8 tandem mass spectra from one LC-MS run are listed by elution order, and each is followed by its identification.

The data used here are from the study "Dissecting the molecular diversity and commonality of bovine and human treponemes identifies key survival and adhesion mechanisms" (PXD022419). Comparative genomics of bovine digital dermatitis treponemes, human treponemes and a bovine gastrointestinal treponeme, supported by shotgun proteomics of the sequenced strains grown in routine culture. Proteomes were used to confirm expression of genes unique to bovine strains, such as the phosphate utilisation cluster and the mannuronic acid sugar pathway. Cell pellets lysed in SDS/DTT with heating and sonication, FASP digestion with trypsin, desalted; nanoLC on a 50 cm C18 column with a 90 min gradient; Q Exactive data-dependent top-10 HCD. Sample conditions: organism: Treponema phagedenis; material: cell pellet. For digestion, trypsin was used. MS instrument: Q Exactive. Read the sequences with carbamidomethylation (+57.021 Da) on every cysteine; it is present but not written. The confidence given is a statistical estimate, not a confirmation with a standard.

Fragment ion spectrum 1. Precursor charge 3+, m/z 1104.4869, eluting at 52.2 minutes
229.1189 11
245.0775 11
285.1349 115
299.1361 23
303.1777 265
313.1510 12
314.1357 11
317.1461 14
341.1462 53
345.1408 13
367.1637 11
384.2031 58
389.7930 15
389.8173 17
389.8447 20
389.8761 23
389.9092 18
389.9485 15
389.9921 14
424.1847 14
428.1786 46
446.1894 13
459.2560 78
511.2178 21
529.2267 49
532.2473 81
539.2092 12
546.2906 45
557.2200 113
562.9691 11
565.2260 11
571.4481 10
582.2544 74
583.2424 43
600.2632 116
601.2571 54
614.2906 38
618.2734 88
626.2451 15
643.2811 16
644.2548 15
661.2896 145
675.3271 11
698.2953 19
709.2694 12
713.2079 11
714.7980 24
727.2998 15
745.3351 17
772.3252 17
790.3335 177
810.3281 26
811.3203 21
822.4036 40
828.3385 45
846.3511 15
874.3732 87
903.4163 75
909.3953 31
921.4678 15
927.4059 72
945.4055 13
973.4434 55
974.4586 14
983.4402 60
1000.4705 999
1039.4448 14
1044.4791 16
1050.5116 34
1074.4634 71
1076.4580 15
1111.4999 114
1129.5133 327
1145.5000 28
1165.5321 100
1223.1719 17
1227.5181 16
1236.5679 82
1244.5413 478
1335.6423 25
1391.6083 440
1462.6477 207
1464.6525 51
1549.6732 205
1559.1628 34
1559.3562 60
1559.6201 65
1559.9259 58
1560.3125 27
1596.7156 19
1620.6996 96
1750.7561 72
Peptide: TNTETAPDQTDSTTVEASAFDEPIEENDQR
Posterior probability: 99%
Molecular formula: C134H207N37O61; Protein match: Diguanylate cyclase (GGDEF) domain protein (FUT82_10850, A0A0B7GT23); Measured neutral mass: 3310.439 Da
Ion assignments: 303.1777 = y2, 532.2473 = y4, 661.2896 = y5, 790.3335 = y6, 903.4163 = y7, 1000.4705 = y8, 1129.5133 = y9, 1244.5413 = y10, 1391.6083 = y11, 1462.6477 = y12, 1549.6732 = y13, 317.1461 = b3, 446.1894 = b4, 618.2734 = b6, 643.2811 = y5-H2O, 772.3252 = y6-H2O, 983.4402 = y8-NH3, 1111.4999 = y9-H2O, 1227.5181 = y10-NH3, 299.1361 = b3-H2O, 428.1786 = b4-H2O, 529.2267 = b5-H2O, 600.2632 = b6-H2O, 698.2953 = b7-NH3, 229.1189 = int. VE, 245.0775 = int. DE, 341.1462 = int. PDQ, 345.1408 = int. NTE, 557.2200 = int. PDQTD, 644.2548 = int. PDQTDS

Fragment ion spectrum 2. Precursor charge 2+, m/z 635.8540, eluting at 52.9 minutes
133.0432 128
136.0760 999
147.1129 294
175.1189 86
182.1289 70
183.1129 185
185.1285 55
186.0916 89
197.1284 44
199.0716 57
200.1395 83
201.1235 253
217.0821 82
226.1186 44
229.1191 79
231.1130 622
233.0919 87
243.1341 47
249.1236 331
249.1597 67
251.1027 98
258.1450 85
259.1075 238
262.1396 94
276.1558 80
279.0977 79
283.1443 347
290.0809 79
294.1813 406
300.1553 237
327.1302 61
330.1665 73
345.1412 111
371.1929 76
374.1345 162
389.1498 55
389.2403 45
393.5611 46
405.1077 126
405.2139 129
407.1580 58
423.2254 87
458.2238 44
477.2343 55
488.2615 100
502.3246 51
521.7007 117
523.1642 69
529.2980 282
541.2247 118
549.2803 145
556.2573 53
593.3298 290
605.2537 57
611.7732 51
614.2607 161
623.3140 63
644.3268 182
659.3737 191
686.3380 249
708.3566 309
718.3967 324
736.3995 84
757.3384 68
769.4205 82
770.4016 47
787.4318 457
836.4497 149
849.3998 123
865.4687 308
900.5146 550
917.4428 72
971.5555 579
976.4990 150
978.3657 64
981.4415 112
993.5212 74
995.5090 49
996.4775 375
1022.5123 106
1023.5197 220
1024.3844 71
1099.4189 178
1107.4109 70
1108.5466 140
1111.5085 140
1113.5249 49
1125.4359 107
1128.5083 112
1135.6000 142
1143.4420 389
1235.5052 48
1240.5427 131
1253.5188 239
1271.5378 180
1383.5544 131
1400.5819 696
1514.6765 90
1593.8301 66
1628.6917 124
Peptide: ADIALQEELIR
Posterior probability: 90%
Molecular formula: C55H95N15O19; Protein match: Flagellar basal body-associated protein FliL (fliL, A0A0B7GYU7); Measured neutral mass: 1269.693 Da
Ion assignments: 175.1189 = y1, 659.3737 = y5, 787.4318 = y6, 900.5146 = y7, 971.5555 = y8, 300.1553 = b3, 371.1929 = b4, 769.4205 = y6-H2O, 770.4016 = y6-NH3
Likely interfering peptide: EFDLCEDCKDGIEFK (3+, m/z 635.61): 147.1129 = y1, 294.1813 = y2, 423.2254 = y3, 593.3298 = y5, 708.3566 = y6, 836.4497 = y7, 996.4775 = y8, 1111.5085 = y9, 1400.5819 = y11, 1628.6917 = y13

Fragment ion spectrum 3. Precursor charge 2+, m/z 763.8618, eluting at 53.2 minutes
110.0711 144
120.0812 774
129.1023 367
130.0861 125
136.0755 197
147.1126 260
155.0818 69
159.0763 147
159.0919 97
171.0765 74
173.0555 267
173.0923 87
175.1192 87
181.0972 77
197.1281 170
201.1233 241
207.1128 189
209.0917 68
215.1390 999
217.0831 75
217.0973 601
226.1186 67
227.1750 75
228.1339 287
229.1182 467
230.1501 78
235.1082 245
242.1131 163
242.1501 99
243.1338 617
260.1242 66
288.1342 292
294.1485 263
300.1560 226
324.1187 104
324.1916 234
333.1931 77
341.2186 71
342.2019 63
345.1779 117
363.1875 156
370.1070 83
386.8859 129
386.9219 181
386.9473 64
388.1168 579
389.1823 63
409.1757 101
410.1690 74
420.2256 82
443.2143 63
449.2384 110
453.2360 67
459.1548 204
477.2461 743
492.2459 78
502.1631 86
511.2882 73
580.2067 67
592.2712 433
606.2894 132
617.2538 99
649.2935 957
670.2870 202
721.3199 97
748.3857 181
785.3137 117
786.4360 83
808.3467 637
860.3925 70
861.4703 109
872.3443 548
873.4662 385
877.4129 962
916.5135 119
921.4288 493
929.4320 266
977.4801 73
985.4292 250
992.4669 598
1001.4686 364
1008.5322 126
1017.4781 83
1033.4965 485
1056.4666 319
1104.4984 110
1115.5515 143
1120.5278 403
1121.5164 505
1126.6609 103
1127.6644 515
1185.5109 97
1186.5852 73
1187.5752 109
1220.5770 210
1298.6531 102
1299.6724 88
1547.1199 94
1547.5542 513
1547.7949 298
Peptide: EIVEALSDNFDM[Oxidation]K
Posterior probability: 90%
Molecular formula: C65H103N15O25S; Protein match: NYN domain-containing protein (FUT82_03675, A0A0B7GZI4); Measured neutral mass: 1525.709 Da
Ion assignments: 147.1126 = y1, 294.1485 = y2, 409.1757 = y3, 670.2870 = y5, 785.3137 = y6, 872.3443 = y7, 985.4292 = y8, 1056.4666 = y9, 1185.5109 = y10, 243.1338 = b2, 342.2019 = b3, 129.1023 = y1-H2O, 130.0861 = y1-NH3, 230.1501 = y2-CH4SO, 345.1779 = y3-CH4SO, 492.2459 = y4-CH4SO, 606.2894 = y5-CH4SO, 721.3199 = y6-CH4SO, 808.3467 = y7-CH4SO, 921.4288 = y8-CH4SO, 992.4669 = y9-CH4SO, 1121.5164 = y10-CH4SO, 1220.5770 = y11-CH4SO, 324.1916 = b3-H2O, 453.2360 = b4-H2O, 215.1390 = a2, 300.1560 = int. VEA, 120.0812 = imm F

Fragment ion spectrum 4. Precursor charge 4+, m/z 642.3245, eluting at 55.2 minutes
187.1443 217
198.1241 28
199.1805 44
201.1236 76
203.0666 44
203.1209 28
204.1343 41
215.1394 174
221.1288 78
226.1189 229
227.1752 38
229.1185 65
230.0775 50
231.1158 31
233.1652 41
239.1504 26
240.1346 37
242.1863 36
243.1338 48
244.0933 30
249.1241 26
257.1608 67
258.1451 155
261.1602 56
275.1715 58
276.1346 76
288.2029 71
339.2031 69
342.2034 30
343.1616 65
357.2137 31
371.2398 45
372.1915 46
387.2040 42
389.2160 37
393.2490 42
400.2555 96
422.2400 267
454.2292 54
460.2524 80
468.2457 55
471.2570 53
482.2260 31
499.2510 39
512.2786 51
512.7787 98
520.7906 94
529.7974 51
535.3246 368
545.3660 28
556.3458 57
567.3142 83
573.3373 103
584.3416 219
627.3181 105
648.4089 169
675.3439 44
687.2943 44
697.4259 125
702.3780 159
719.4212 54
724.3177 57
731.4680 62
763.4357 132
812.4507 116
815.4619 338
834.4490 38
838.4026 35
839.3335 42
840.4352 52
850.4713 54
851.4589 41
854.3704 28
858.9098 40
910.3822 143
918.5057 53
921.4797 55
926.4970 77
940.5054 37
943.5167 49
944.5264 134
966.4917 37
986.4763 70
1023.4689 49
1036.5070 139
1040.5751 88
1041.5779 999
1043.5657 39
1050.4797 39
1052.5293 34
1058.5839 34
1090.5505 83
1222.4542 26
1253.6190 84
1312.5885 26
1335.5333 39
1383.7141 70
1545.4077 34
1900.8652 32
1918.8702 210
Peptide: LKDNLIDQGKEEMSDSDIIFQK
Posterior probability: 99%
Molecular formula: C110H180N28O40S; Protein match: Cytoplasmic filament protein A (cfpA, Q9RR47); Measured neutral mass: 2565.269 Da
Ion assignments: 275.1715 = y2, 422.2400 = y3, 535.3246 = y4, 648.4089 = y5, 763.4357 = y6, 850.4713 = y7, 1052.5293 = y9, 242.1863 = b2, 357.2137 = b3, 471.2570 = b4, 584.3416 = b5, 697.4259 = b6, 812.4507 = b7, 940.5054 = b8, 1383.7141 = b12, 858.9098 = b15(2+), 1918.8702 = b17, 257.1608 = y2-H2O, 258.1451 = y2-NH3, 339.2031 = b3-H2O, 454.2292 = b4-NH3, 567.3142 = b5-NH3, 1900.8652 = b17-H2O, 556.3458 = a5, 342.2034 = int. LID, 343.1616 = int. DNL, 389.2160 = int. IFQ

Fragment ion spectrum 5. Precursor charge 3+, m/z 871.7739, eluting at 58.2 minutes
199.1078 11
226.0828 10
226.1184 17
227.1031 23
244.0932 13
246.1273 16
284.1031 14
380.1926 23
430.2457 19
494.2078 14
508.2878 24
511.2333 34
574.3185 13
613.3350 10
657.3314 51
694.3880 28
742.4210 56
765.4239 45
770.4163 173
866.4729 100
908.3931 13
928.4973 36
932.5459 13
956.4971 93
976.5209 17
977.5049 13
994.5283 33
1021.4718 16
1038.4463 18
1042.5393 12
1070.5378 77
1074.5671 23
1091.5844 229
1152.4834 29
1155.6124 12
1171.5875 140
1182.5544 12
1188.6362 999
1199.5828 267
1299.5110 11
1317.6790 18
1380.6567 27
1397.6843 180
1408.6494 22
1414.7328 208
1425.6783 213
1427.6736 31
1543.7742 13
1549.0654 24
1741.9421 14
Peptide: RGEVSGALWNEPEPPQTASVFSVR
Posterior probability: 99%
Molecular formula: C115H177N33O37; Measured neutral mass: 2612.300 Da
Ion assignments: 508.2878 = y4, 694.3880 = y6, 765.4239 = y7, 866.4729 = y8, 994.5283 = y9, 1091.5844 = y10, 1188.6362 = y11, 1317.6790 = y12, 1414.7328 = y13, 1543.7742 = y14, 657.3314 = b7, 770.4163 = b8, 956.4971 = b9, 1070.5378 = b10, 1199.5828 = b11, 1425.6783 = b13, 976.5209 = y9-H2O, 977.5049 = y9-NH3, 1074.5671 = y10-NH3, 1182.5544 = b11-NH3, 1408.6494 = b13-NH3, 742.4210 = a8, 928.4973 = a9, 1042.5393 = a10, 1171.5875 = a11, 1397.6843 = a13, 199.1078 = int. EP-CO, 226.0828 = int. NE-H2O, 226.1184 = int. PQ, 227.1031 = int. EP, 244.0932 = int. NE

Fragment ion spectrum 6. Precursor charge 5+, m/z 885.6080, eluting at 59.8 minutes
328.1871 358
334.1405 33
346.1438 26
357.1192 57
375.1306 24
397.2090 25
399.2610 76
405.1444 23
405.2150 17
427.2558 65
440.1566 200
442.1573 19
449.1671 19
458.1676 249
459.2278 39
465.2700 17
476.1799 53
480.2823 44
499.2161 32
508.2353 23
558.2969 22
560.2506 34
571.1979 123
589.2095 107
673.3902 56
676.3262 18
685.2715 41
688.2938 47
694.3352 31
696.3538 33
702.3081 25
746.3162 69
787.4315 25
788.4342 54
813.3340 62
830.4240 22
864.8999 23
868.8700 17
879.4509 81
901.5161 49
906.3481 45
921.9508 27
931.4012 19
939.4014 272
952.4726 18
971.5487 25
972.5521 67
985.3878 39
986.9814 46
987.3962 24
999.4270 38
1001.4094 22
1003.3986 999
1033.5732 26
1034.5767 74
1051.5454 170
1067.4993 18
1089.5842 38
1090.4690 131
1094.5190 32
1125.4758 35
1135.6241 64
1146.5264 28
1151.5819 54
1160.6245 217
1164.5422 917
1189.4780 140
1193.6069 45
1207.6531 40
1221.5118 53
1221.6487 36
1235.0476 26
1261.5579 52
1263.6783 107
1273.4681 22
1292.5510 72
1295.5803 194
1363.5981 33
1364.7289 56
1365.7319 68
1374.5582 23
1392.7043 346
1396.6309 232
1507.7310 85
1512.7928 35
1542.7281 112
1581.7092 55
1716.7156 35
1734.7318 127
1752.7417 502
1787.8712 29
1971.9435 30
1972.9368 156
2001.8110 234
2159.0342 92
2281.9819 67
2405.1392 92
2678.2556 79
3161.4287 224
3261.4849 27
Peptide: VLDVMGTDGEFVPCLHSVGKPLAPGQTDEGQWPCADM[Oxidation]EHK
Posterior probability: 90%
Molecular formula: C190H291N51O63S4; Protein match: Phosphoenolpyruvate carboxykinase [GTP] (pckG, A0A0B7H049); Measured neutral mass: 4423.004 Da
Ion assignments: 560.2506 = y4, 746.3162 = y6, 906.3481 = y7, 1003.3986 = y8, 1189.4780 = y9, 1374.5582 = y11, 2001.8110 = y17, 1001.4094 = y17(2+), 3161.4287 = y28, 328.1871 = b3, 427.2558 = b4, 558.2969 = b5, 939.4014 = y8-CH4SO, 985.3878 = y8-H2O, 1125.4758 = y9-CH4SO, 399.2610 = a4, 334.1405 = int. GEF, 346.1438 = int. DVM, 405.1444 = int. MGTD, 449.1671 = int. DGEF, 459.2278 = int. LDVM, 499.2161 = int. PGQTD, 508.2353 = int. PCLH, 694.3352 = int. PCLHSV

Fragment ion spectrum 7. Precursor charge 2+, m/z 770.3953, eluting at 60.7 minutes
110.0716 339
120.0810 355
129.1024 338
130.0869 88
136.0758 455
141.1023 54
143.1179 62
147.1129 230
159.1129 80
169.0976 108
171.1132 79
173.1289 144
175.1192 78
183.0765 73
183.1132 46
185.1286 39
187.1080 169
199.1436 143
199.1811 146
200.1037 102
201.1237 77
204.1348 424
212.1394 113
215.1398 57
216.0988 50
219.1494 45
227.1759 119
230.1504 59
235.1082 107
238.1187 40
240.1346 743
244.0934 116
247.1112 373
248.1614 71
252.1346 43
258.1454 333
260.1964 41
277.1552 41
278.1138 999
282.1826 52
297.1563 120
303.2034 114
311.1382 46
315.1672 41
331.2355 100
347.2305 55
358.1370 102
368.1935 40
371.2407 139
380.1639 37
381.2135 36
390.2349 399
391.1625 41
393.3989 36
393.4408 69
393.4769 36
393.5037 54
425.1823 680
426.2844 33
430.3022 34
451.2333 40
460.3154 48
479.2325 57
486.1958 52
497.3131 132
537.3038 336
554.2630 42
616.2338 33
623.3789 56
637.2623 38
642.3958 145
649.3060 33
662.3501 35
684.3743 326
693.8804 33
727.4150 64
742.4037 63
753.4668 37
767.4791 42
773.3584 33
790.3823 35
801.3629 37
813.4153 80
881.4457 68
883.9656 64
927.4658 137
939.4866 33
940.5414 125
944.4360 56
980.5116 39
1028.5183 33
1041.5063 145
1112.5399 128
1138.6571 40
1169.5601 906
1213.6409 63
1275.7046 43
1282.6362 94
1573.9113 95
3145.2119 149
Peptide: GSILGANNEFFSVGK
Posterior probability: 99%
Molecular formula: C69H106N18O22; Protein match: M18 family aminopeptidase (apeB, A0A0B7GVI8); Measured neutral mass: 1538.776 Da
Ion assignments: 147.1129 = y1, 204.1348 = y2, 303.2034 = y3, 390.2349 = y4, 537.3038 = y5, 684.3743 = y6, 813.4153 = y7, 927.4658 = y8, 1041.5063 = y9, 1112.5399 = y10, 1169.5601 = y11, 1282.6362 = y12, 258.1454 = b3, 129.1024 = y1-H2O, 130.0869 = y1-NH3, 187.1080 = y2-NH3, 240.1346 = b3-H2O, 230.1504 = a3, 358.1370 = int. NNE, 391.1625 = int. NEF, 120.0810 = imm F

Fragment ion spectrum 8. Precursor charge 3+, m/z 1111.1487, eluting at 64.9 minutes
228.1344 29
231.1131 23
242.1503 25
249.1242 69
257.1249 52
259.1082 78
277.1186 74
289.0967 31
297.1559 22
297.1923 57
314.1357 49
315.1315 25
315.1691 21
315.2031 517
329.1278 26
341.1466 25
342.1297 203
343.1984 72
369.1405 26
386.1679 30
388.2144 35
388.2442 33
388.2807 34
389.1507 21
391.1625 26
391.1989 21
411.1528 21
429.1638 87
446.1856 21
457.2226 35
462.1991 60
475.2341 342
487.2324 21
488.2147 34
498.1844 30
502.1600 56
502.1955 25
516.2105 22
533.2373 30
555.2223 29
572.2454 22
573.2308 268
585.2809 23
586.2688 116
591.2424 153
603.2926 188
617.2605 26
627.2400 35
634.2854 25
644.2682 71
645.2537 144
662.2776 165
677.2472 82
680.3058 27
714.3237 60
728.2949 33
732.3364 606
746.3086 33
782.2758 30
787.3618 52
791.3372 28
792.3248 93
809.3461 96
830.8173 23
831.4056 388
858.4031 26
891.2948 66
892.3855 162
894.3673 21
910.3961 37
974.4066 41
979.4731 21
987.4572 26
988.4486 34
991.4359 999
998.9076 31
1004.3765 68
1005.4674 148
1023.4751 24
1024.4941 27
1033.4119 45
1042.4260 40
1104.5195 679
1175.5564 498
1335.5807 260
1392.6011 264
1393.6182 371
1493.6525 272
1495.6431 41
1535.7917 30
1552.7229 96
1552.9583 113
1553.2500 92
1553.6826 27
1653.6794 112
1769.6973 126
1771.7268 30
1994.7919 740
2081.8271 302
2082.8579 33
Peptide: EFENAAFTIQVSPEDCTGCALCVEQCPAK
Posterior probability: 99%
Molecular formula: C139H215N37O50S4; Measured neutral mass: 3330.424 Da
Ion assignments: 315.2031 = y3, 475.2341 = y4, 603.2926 = y5, 732.3364 = y6, 831.4056 = y7, 991.4359 = y8, 1104.5195 = y9, 1175.5564 = y10, 1335.5807 = y11, 1392.6011 = y12, 1493.6525 = y13, 1653.6794 = y14, 1994.7919 = y17, 2081.8271 = y18, 277.1186 = b2, 591.2424 = b5, 662.2776 = b6, 809.3461 = b7, 910.3961 = b8, 1023.4751 = b9, 297.1923 = y3-H2O, 457.2226 = y4-H2O, 586.2688 = y5-NH3, 714.3237 = y6-H2O, 974.4066 = y8-NH3, 259.1082 = b2-H2O, 502.1955 = b4-H2O, 573.2308 = b5-H2O, 644.2682 = b6-H2O, 645.2537 = b6-NH3, 791.3372 = b7-H2O, 792.3248 = b7-NH3, 892.3855 = b8-H2O, 1005.4674 = b9-H2O, 249.1242 = a2, 634.2854 = a6, 228.1344 = int. QV, 242.1503 = int. IQ, 257.1249 = int. NAA, 289.0967 = int. QC, 297.1559 = int. QVS-H2O, 314.1357 = int. SPE, 315.1315 = int. ENA, 315.1691 = int. QVS, 329.1278 = int. CPA, 342.1297 = int. PED, 343.1984 = int. TIQ, 386.1679 = int. ENAA, 389.1507 = int. CVE, 391.1625 = int. FEN, 391.1989 = int. AAFT, 429.1638 = int. SPED, 462.1991 = int. FENA, 502.1600 = int. PEDC